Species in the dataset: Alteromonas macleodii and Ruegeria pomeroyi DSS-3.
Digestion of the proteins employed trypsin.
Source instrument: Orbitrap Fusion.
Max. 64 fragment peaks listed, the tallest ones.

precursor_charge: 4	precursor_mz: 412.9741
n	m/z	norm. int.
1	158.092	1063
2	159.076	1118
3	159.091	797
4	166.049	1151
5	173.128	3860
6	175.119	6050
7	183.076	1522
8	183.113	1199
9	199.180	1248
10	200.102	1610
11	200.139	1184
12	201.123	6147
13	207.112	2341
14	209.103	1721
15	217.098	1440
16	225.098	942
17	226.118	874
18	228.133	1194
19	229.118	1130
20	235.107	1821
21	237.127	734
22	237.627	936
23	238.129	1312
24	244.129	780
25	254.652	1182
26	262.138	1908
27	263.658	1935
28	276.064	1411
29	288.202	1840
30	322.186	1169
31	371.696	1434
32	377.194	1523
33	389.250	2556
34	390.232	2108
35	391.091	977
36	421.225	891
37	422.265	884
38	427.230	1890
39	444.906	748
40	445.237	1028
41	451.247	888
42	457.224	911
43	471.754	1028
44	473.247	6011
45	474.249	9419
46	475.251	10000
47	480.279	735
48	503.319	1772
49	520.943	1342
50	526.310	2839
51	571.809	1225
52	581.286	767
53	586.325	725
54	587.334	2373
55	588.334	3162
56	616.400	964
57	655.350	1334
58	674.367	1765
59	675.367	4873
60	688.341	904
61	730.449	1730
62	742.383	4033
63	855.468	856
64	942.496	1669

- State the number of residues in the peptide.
  15 residues.

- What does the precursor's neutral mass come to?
  With 1.00728 as the proton mass, (m/z − 1.00728) × 4 = 1647.867 Da.

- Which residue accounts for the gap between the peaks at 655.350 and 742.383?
  The residue mass of serine (S) is 87.032, which matches the gap of 87.033.

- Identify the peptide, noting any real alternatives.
  - AQVAHSLSISEHTLR (99%)

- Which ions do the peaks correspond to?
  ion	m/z
y1 +R	175.119
y2 +L	288.202
y3 +T	389.250
y4 +H	526.310
y4^2+	263.658
y5 +E	655.350
y6 +S	742.383
y6^2+	371.696
y7 +I	855.468
y8 +S	942.496
y8^2+	471.754
y10^2+ +SL	571.809
y11^3+ +H	427.230
b2 +AQ	200.102
y1-NH3	158.092
y4-H2O^2+	254.652
b2-NH3	183.076
Another precursor seems to contribute: DC[+57.0215]DINLIKDK (3+), giving y2 262.138, b2 276.064, y3 390.232, b3 391.091, y4 503.319, y5 616.400, y6 730.449